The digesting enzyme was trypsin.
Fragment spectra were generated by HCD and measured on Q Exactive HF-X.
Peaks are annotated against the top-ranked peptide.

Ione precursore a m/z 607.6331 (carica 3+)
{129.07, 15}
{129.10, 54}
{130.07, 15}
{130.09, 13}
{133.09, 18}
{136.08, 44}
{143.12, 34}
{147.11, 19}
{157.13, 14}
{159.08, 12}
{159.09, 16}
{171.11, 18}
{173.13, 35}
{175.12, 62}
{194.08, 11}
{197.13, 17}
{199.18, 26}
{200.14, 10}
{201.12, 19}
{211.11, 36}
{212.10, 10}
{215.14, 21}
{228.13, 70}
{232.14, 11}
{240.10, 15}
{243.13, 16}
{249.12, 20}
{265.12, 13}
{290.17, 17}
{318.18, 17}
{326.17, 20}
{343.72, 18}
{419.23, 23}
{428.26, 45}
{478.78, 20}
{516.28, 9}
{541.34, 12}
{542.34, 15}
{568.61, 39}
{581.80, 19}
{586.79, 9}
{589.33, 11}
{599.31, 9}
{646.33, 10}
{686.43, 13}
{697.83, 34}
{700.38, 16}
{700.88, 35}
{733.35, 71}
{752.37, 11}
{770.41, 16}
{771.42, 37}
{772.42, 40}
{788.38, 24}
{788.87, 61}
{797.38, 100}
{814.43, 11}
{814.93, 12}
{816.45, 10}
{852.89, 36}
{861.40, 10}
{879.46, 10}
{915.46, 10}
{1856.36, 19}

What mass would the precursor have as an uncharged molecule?
First m/z − 1.00728, then × 3: 1819.877 Da.

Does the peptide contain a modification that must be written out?
No modifications to list.

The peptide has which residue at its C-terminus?
Arginine, written R.

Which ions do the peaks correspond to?
175.12 [y1], 200.14 [a2], 211.11 [b2-NH3], 228.13 [b2], 343.72 [y5^2], 516.28 [y8^2], 581.80 [y9^2], 646.33 [y10^2], 686.43 [y5], 697.83 [y11^2], 733.35 [y12^2], 788.38 [y13-H2O^2], 788.87 [y13-NH3^2], 797.38 [y13^2], 852.89 [y14-NH3^2], 861.40 [y14^2], 915.46 [y7-NH3]

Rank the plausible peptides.
VQQACEMVMDILRER
Reliability: 99%

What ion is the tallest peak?
The m/z 797.38 peak is y13^2, meaning the last 13 residues (QACEMVMDILRER), charge 2+.

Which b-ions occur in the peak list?
b2.

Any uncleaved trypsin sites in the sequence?
Missed cleavages: 1; C-terminal to R13.

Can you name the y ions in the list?
y1, y5, y8, y9, y10, y11, y12, y13 and y14.